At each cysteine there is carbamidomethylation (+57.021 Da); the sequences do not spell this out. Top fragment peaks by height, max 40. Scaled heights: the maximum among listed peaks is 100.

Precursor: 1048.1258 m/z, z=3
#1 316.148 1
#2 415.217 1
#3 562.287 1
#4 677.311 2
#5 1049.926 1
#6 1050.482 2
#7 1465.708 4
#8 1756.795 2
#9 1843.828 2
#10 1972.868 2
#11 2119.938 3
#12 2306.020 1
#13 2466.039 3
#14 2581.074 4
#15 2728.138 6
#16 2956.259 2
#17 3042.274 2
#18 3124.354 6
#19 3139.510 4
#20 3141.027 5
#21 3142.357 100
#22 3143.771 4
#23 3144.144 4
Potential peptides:
#1 VSEVFDCWFESGSM(+15.99)PYAQVHYPFESK (90%)
Monoisotopic mass: 3141.3525 Da
Matched intensity: 84%
Bonds covered: 11 of 25
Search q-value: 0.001
Organism: Mus musculus
Measured neutral mass: 3141.356 Da
Residues the ladder does not order: V1-S2, G12-M14, P15-K26
Explained peaks: 316.148 b3 | 415.217 b4 | 562.287 b5 | 677.311 b6 | 1465.708 y12 | 1756.795 y15 | 1843.828 y16 | 1972.868 y17 | 2119.938 y18 | 2306.020 y19 | 2466.039 y20 | 2581.074 y21 | 2728.138 y22 | 2956.259 y24 | 3142.357 parent

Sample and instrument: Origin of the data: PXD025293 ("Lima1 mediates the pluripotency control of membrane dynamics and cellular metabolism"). The biological material was derived from Mus musculus. Sample details: treatment: proximity-dependent biotinylation of Lima1 interactors; extract: anti-biotin antibody enrichment of biotinylated peptides. For digestion, trypsin was used. The instrument in this experiment was timsTOF Pro. Fragments with a clear isotope pattern were recalculated as singly charged ions.